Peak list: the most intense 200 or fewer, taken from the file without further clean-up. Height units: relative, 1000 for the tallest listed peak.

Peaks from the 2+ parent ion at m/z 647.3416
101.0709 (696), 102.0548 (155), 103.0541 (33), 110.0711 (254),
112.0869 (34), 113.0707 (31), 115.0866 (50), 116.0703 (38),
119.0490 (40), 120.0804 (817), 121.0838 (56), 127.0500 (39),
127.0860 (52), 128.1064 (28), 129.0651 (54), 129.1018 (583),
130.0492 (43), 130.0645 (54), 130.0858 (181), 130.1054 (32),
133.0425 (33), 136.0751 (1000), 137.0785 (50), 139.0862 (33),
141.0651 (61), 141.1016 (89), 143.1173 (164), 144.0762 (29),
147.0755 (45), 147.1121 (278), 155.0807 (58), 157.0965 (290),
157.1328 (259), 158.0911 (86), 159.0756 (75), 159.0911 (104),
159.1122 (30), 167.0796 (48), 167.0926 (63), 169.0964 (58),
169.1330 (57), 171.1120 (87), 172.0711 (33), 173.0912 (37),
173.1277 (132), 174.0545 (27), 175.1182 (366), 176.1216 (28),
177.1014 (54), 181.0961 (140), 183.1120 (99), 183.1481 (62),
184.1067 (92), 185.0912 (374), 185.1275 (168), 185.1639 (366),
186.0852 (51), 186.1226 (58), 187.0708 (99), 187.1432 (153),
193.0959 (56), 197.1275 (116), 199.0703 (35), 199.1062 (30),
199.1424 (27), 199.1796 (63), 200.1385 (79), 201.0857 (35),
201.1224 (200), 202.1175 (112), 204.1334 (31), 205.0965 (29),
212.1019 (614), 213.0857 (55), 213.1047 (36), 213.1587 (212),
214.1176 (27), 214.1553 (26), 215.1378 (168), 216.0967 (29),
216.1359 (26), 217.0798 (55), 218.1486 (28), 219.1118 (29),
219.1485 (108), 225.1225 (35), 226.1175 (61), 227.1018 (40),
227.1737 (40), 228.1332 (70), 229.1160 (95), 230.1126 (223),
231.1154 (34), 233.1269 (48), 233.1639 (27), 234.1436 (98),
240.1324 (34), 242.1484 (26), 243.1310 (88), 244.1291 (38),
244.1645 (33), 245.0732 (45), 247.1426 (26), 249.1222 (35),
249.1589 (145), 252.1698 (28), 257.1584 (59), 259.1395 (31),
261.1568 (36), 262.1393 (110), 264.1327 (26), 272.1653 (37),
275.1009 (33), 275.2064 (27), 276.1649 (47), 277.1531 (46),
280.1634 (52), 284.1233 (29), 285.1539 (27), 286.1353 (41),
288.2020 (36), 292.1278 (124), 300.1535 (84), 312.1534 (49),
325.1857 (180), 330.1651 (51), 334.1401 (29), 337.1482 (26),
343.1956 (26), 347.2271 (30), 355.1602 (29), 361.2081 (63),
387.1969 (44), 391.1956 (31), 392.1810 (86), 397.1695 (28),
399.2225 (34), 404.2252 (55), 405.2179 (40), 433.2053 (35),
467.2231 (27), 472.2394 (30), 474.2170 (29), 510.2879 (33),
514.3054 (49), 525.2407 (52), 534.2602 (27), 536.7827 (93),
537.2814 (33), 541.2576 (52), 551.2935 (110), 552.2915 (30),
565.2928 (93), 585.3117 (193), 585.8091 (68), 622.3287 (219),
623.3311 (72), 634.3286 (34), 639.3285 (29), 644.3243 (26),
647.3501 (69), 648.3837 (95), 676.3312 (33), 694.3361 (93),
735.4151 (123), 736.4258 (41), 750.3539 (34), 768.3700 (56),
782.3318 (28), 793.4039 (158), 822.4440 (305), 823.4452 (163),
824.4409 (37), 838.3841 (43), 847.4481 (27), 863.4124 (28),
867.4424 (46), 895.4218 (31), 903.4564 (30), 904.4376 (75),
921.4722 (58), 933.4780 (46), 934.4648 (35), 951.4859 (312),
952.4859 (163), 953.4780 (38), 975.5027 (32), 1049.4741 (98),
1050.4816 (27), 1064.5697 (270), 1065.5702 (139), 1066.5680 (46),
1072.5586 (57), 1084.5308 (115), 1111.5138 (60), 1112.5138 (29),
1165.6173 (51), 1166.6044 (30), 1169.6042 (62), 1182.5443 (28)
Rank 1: (+57.02)-ATLESIAFQTR
Confidence: 85%
Close rivals: anything else [15%]
PTMs: carbamidomethylation on the N-terminus | Formula: C56H92N16O19 | Theoretical neutral mass: 1292.6725 Da | Bond coverage: 10 of 10 | Observed mass: 1292.669 Da
Matched peaks:
101.0709  a1
102.0548  imm(E)
112.0869  imm(R-NH3)
120.0804  imm(F)
121.0838  imm(F) isotope
129.0651  b1
158.0911  y1-NH3
175.1182  y1
176.1216  y1 isotope
202.1175  a2
212.1019  b2-H2O
213.1047  b2-H2O isotope
230.1126  b2
231.1154  b2 isotope
259.1395  y2-NH3
276.1649  y2
312.1534  int(LES-H2O)
325.1857  b3-H2O
330.1651  int(LES)
343.1956  b3
387.1969  y3-NH3
404.2252  y3
472.2394  b4
534.2602  y4-NH3
541.2576  b5-H2O
551.2935  y4
552.2915  y4 isotope
622.3287  y5
623.3311  y5 isotope
735.4151  y6
822.4440  y7
823.4452  y7 isotope
933.4780  y8-H2O
934.4648  y8-NH3
951.4859  y8
952.4859  y8 isotope
1064.5697  y9
1065.5702  y9 isotope
1066.5680  y9 2nd isotope
1165.6173  y10

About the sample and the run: The peptides come from proteins digested with trypsin. Acquisition: HCD on Q Exactive HF.